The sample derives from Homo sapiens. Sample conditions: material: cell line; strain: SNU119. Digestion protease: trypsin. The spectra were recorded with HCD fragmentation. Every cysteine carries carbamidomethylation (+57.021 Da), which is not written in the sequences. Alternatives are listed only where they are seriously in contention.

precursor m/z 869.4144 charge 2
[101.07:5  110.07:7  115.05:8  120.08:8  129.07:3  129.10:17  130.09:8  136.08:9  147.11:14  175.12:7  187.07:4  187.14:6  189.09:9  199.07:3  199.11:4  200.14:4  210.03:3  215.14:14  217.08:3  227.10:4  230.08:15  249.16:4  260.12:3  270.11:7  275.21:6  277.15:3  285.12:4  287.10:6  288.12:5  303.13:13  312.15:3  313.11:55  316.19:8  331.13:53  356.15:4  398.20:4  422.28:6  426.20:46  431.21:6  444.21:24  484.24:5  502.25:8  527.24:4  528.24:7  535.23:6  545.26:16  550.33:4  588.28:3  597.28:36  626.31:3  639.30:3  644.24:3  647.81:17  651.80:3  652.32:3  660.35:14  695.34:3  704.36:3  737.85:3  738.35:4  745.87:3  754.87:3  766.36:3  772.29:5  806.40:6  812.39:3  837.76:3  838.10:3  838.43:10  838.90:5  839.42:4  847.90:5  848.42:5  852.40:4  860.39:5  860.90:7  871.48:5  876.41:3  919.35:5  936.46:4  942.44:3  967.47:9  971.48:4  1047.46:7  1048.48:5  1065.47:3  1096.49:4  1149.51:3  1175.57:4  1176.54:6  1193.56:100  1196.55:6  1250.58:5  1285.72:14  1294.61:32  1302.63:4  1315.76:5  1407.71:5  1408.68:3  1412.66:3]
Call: [Carbamyl]-ADTLTPEECQQFKK - 0.99
Formula: C73H116N20O27S; Monoisotopic mass: 1736.8040 Da; Matched intensity: 69%; From protein: Septin-7 (SEPTIN7, Q16181); Precursor neutral mass: 1736.814 Da
Explained peaks: 101.07 -> immonium Q | 115.05 -> b1 | 120.08 -> immonium F | 129.10 -> y1-H2O | 130.09 -> y1-NH3 | 147.11 -> y1 | 187.14 -> internal-TL-CO | 189.09 -> internal-DT-CO | 199.07 -> internal-DT-H2O | 199.11 -> internal-TP | 215.14 -> internal-TL | 217.08 -> internal-DT | 227.10 -> internal-PE | 230.08 -> b2 | 275.21 -> y2 | 303.13 -> a3 | 313.11 -> b3-H2O | 316.19 -> internal-TLT | 331.13 -> b3 | 356.15 -> internal-PEE | 422.28 -> y3 | 426.20 -> b4-H2O | 431.21 -> internal-DTLT | 444.21 -> b4 | 484.24 -> y7 2+ | 527.24 -> b5-H2O | 545.26 -> b5 | 550.33 -> y4 | 588.28 -> y9-H2O 2+ | 597.28 -> y9 2+ | 639.30 -> y10-NH3 2+ | 644.24 -> internal-PEECQ | 647.81 -> y10 2+ | 695.34 -> y11-H2O 2+ | 745.87 -> y12-H2O 2+ | 754.87 -> y12 2+ | 812.39 -> y13 2+ | 838.43 -> y6 | 860.90 -> parent-NH3 2+ | 967.47 -> y7 | 1176.54 -> y9-NH3 | 1193.56 -> y9 | 1294.61 -> y10